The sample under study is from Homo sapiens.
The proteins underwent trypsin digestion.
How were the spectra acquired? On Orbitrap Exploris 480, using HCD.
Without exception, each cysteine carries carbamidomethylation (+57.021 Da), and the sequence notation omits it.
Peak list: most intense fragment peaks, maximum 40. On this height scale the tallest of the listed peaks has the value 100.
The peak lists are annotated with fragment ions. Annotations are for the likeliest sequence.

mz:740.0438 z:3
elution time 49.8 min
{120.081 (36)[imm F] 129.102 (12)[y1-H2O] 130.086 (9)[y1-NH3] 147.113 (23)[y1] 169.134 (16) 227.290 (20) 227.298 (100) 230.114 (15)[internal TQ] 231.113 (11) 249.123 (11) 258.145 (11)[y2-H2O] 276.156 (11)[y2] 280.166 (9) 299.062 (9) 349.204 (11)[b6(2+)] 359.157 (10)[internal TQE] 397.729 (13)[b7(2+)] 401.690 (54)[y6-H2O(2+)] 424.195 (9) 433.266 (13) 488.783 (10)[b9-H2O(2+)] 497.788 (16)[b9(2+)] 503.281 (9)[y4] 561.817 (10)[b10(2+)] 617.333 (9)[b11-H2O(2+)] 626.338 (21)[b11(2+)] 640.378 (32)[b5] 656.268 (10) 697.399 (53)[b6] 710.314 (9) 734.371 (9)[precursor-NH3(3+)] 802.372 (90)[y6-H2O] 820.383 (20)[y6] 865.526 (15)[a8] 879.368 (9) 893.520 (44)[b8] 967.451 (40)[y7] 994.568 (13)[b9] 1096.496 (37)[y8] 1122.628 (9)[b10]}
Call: LREQLGPVTQEFW[+15.9949]DNLEK (prob. 75%)